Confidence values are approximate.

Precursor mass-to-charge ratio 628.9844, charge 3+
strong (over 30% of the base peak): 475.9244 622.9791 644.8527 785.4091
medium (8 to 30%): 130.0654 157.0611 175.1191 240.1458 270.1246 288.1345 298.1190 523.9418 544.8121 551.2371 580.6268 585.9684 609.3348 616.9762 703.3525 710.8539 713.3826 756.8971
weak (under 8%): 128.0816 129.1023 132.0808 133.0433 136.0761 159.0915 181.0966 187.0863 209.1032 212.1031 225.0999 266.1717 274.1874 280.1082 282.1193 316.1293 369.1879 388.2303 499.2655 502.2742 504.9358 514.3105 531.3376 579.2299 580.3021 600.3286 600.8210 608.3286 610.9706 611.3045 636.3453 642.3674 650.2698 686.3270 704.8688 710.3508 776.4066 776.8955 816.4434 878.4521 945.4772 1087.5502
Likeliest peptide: EWGSHAQ[Deamidated]TSQIQSIRR
Confidence in the match: 90%
Other candidates: EWGSHAQTSQ[Deamidated]IQSIRR (prob. 5%)
The doubt is over which residue is modified.
Precursor error: +4.0 ppm | Explained intensity: 65% | Cleavages seen: 9 of 15 | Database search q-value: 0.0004 | Species: Homo sapiens | Observed mass: 1883.931 Da | Order not shown by the fragments: T8-Q12, S13-R15
Peak assignments (top candidate): imm. W 159.0915 | y1 175.1191 | HA internal 209.1032 | SH internal 225.0999 | y4^2+ 266.1717 | GSH internal 282.1193 | a2 288.1345 | b2-18 298.1190 | b2 316.1293 | y13^3+ 504.9358 | y4-17 514.3105 | y14^3+ 523.9418 | y4 531.3376 | y9^2+ 544.8121 | b5-18 579.2299 | y15^3+ 585.9684 | y10-18^2+ 600.3286 | y10-17^2+ 600.8210 | y10^2+ 609.3348 | p-18^3+ 622.9791 | y11-17^2+ 636.3453 | y5-17 642.3674 | y11^2+ 644.8527 | b6-18 650.2698 | y12-17^2+ 704.8688 | y12^2+ 713.3826 | y13^2+ 756.8971 | y14-18^2+ 776.4066 | y14-17^2+ 776.8955 | y14^2+ 785.4091 | y15^2+ 878.4521

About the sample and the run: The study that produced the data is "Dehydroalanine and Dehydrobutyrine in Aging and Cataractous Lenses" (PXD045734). The sample under study is from Homo sapiens. Sample conditions: material: lens fiber cells; extract: urea-insoluble fraction; lens region: inner nucleus. The peptides result from digestion with trypsin. MS2 spectra: HCD, acquired on Q Exactive.